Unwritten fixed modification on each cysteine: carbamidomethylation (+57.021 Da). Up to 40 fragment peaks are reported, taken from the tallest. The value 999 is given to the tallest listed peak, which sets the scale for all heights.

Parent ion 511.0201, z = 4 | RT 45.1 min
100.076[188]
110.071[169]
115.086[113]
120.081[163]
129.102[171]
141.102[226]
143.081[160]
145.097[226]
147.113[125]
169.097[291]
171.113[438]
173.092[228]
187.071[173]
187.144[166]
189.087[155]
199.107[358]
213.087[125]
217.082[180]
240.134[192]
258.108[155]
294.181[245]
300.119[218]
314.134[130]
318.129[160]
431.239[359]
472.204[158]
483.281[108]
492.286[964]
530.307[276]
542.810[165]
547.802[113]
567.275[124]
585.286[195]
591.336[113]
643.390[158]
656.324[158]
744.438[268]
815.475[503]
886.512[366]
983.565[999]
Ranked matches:
* ATSETLAADPTPAATIVHFK, almost certain
Modified residues: none; Monoisotopic mass: 2040.0528 Da; Matched intensity: 94%; Bond coverage: 12 of 19; Protein match: Tensin-1 (TNS1, Q9HBL0); Protein's organism: Homo sapiens; Observed mass: 2040.051 Da
Identified fragments:
| m/z | ion |
|---|---|
| 147.113 | y(1) |
| 294.181 | y(2) |
| 431.239 | y(3) |
| 530.307 | y(4) |
| 643.390 | y(5) |
| 744.438 | y(6) |
| 815.475 | y(7) |
| 886.512 | y(8) |
| 983.565 | y(9) |
| 492.286 | y(9)++ |
| 542.810 | y(10)++ |
| 591.336 | y(11)++ |
| 173.092 | b(2) |
| 129.102 | y(1)-H2O |
| 483.281 | y(9)-H2O++ |
| 472.204 | b(5)-H2O |
| 585.286 | b(6)-H2O |
| 656.324 | b(7)-H2O |
| 145.097 | a(2) |
| 115.086 | int AA-CO |
| 141.102 | int PA-CO |
| 143.081 | int AA |
| 169.097 | int PA |
| 171.113 | int PT-CO |
| 187.071 | int AD |
| 189.087 | int TS |
| 199.107 | int PT |
| 213.087 | int DP |
| 217.082 | int SE |
| 240.134 | int PAA |
| 258.108 | int AAD |
| 300.119 | int TSE-H2O |
| 314.134 | int DPT |
| 318.129 | int TSE |
| 110.071 | immonium H |
| 120.081 | immonium F |

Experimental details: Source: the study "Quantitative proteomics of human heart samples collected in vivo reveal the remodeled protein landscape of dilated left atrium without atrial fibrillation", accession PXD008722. Source organism: Homo sapiens. The sample: material: right atrium biopsy; clinical group: mitral valve regurgitation; fraction: 3. The proteins were cleaved with trypsin. The spectra come from Q Exactive, and fragmentation was by HCD.